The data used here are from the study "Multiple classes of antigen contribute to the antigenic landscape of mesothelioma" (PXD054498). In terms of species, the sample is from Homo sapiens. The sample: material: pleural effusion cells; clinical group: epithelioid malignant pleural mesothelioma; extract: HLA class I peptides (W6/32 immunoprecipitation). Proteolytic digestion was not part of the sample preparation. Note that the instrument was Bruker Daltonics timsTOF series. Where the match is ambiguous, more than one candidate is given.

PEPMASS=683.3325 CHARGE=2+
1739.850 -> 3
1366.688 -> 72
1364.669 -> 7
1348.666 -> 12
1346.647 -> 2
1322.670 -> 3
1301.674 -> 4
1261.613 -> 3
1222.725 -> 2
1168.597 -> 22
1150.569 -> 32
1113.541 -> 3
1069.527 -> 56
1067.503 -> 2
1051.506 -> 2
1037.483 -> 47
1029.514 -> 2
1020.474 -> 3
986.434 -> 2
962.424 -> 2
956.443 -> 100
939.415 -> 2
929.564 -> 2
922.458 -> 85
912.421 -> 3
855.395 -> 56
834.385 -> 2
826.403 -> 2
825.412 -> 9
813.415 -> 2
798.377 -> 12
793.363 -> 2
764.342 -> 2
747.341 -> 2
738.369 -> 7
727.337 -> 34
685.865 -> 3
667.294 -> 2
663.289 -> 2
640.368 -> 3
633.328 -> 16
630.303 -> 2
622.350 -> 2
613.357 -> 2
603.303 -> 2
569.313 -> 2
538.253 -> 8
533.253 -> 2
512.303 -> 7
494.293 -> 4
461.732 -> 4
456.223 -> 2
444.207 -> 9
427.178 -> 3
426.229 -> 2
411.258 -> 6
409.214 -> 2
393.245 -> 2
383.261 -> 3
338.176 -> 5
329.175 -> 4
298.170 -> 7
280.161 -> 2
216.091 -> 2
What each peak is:
ion	m/z
y8	922.458
y9	1037.483
y10	1150.569
y5-H2O	633.328
b4	444.207
y7	825.412
y4	538.253
y6	738.369
y8^2	461.732
b3	329.175
b4-NH3	427.178
b10	1113.541
y11-NH3	1261.613
y9-NH3	1020.474
b9-H2O	939.415
b2	216.091
y7 13C	826.403
y3	409.214
Peptide call: SQIDPSSIERAY (confidence 99%)
Modified residues: none; Precursor mass error: -4.9 ppm; Intensity explained: 34%; Bond coverage: 8 of 11; Source protein: Histone acetyltransferase p300 (EP300, Q09472); Taxon: Homo sapiens; Precursor neutral mass: 1364.650 Da; Residues the ladder does not order: S1-Q2, S7-I8, A11-Y12